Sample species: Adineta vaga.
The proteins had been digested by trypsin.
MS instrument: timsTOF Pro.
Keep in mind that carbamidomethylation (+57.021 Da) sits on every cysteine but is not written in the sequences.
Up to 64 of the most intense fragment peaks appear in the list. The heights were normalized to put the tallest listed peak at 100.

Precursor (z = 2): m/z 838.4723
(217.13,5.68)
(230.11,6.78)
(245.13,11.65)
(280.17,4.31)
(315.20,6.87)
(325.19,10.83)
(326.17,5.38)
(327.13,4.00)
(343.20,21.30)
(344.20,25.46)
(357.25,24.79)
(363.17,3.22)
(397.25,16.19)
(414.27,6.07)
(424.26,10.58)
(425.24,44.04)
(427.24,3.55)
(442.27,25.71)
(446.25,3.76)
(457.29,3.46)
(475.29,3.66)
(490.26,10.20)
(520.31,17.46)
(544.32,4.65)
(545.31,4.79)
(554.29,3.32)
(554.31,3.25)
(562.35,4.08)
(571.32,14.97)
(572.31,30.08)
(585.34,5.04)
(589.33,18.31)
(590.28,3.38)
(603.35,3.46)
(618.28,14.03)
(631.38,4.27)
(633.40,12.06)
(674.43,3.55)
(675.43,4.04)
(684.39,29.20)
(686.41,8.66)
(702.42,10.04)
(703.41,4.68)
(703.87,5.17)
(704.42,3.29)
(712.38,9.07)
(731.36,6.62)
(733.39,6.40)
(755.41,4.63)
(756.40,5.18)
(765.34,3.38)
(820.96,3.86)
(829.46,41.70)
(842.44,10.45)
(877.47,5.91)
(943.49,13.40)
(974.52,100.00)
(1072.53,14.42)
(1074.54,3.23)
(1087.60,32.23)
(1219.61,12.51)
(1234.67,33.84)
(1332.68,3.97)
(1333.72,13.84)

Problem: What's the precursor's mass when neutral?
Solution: The neutral mass is 1674.930 Da, from (m/z − 1.00728) × 2.

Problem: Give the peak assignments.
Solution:
* 357.25 = y3
* 520.31 = y4
* 633.40 = y5
* 877.47 = y7
* 974.52 = y8
* 1087.60 = y9
* 1234.67 = y10
* 1333.72 = y11
* 230.11 = b2
* 343.20 = b3
* 442.27 = b4
* 589.33 = b5
* 702.42 = b6
* 325.19 = b3-H2O
* 326.17 = b3-NH3
* 424.26 = b4-H2O
* 425.24 = b4-NH3
* 571.32 = b5-H2O
* 572.31 = b5-NH3
* 315.20 = a3
* 414.27 = a4
* 829.46 = precursor-H2O++
* 618.28 = internal-PEDIY

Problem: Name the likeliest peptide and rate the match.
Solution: {"QTLVFLPEDIYPLK": 0.99}
Likely also present: MLVLFETSAGYAVFK [z=2] - b2 245.13, b3 344.20, b4 457.29, b6 733.39, y8 842.44, y9 943.49, y10 1072.53, y11 1219.61, y12 1332.68